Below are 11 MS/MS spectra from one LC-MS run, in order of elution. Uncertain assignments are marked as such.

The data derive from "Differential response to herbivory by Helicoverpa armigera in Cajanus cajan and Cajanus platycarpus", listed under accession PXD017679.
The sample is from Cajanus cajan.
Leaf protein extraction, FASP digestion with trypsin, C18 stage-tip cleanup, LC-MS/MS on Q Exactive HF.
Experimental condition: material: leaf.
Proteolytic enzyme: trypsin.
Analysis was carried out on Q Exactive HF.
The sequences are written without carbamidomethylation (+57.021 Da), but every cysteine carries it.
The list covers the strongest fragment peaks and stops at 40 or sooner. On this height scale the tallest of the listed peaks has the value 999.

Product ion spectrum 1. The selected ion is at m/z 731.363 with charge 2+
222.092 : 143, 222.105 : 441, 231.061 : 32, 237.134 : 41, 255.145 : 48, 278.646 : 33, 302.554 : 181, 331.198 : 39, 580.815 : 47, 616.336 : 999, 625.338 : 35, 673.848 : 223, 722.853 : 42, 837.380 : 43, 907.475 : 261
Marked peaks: none made
Peptide: unknown

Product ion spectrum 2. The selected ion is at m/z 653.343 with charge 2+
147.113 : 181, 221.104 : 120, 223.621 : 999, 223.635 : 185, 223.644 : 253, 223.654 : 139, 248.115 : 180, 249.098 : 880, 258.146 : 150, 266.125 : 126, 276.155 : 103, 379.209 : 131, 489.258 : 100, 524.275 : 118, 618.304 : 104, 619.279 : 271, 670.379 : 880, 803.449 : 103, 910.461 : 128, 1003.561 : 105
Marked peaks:
- 147.113: y(1) +K
- 276.155: y(2) +E
- 670.379: y(6)
- 266.125: b(2) +QH
- 379.209: b(3) +I
- 258.146: y(2)-18
- 910.461: y(8)-17
- 248.115: b(2)-18
- 249.098: b(2)-17
- 489.258: b(4)-18
- 618.304: b(5)-18
- 619.279: b(5)-17
- 524.275: int(PPTVE)
Peptide: QHIQEPPTVEK
Estimated confidence: 95%
Other possibilities: n/a

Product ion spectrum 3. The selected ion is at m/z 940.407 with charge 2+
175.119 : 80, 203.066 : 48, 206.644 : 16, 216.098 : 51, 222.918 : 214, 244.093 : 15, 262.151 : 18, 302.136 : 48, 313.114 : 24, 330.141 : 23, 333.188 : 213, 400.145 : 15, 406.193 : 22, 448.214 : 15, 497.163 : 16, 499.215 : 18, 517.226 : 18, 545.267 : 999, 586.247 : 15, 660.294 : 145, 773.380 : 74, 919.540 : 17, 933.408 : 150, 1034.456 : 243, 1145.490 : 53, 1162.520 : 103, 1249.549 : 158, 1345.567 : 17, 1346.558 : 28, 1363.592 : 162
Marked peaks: none made
Peptide: unassigned

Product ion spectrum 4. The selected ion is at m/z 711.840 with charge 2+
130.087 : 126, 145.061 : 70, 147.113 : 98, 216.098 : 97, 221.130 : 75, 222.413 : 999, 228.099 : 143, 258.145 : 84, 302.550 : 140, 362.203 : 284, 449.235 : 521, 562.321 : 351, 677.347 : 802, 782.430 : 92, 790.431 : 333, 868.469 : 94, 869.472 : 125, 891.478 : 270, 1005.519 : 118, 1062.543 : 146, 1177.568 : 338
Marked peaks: none made
Peptide: unidentified

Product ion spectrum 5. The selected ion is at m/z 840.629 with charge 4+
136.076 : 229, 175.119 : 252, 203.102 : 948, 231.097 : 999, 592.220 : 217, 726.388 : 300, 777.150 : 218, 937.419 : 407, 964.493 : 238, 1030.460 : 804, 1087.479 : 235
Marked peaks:
- 175.119: y(1) +R
- 726.388: y(6)
- 964.493: y(8) +TH
- 1030.460: y(18)^2
- 1087.479: y(19)^2 +N
- 937.419: y(25)^3
- 231.097: b(2) +TE
- 203.102: a(2)
- 592.220: int(PSYED)
- 136.076: imm(Y)
Peptide: TEVGYSQGNLHNPSYEDVCSGTTHHSEVVR
Estimated confidence: 60%
Other possibilities: n/a

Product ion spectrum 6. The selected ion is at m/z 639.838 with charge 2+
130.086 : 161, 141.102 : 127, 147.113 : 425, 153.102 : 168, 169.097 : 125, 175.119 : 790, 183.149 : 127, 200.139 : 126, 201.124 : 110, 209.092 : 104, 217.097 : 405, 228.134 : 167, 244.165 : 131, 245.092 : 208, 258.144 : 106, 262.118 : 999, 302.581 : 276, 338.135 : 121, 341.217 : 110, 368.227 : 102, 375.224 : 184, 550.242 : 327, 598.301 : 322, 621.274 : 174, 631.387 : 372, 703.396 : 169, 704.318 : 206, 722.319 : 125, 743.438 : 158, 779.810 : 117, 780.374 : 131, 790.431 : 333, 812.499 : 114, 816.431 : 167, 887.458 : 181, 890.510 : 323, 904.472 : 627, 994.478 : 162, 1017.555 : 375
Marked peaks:
- 147.113: y(1) +K
- 375.224: y(3) +VE
- 703.396: y(7)
- 790.431: y(8) +S
- 904.472: y(9) +N
- 1017.555: y(10) +I
- 262.118: b(2) +FN
- 130.086: y(1)-17
- 258.144: y(2)-18
- 245.092: b(2)-17
Peptide: FNINSGGTLVEK
Estimated confidence: 98%
Other possibilities: n/a

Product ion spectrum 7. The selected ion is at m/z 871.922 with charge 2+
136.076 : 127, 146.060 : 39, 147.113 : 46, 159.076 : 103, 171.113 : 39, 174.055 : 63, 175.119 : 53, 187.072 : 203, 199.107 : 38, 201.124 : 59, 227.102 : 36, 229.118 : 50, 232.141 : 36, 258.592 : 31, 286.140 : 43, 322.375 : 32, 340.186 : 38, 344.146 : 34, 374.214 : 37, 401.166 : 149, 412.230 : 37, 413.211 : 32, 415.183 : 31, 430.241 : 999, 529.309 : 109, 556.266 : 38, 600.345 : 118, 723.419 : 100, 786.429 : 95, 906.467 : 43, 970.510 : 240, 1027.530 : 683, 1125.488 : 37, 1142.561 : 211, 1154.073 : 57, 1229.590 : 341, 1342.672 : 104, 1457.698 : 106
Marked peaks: none made
Peptide: unidentified

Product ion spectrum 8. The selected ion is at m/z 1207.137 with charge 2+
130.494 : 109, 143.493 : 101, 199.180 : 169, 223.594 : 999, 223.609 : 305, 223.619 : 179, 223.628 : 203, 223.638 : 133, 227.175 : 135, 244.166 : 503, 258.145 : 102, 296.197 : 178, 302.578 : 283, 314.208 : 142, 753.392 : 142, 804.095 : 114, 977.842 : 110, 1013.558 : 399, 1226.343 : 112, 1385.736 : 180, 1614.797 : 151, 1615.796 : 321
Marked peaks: none made
Peptide: not identified

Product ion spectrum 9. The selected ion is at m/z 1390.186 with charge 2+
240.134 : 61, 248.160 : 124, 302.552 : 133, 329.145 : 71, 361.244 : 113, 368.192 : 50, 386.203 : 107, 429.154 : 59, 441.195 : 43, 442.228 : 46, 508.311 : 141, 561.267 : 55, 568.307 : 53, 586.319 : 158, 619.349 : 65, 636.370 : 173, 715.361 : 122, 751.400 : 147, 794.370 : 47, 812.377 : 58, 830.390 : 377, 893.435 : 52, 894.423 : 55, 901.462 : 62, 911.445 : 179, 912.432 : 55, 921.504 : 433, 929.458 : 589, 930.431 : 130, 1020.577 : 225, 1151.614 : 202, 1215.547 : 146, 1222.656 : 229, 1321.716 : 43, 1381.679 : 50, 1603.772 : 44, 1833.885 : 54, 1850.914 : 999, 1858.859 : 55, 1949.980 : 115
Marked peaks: none made
Peptide: unknown

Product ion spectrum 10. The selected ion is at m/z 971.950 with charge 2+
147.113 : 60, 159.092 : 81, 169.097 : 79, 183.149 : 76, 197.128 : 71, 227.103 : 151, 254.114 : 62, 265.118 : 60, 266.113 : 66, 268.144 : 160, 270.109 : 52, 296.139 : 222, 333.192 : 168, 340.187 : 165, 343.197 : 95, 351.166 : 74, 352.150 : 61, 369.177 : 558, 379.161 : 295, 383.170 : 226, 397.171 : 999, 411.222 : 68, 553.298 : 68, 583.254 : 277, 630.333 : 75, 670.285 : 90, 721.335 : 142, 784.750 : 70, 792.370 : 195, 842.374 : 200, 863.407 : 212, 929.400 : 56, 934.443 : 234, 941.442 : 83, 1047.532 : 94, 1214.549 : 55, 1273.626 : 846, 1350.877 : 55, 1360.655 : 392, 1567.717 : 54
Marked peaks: none made
Peptide: unidentified

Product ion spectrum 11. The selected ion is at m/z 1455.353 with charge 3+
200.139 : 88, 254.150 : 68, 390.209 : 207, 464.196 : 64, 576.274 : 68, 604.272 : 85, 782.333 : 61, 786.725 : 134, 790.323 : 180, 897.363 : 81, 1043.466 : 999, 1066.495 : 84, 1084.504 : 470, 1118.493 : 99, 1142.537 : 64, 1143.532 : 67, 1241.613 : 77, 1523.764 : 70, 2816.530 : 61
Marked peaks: none made
Peptide: not identified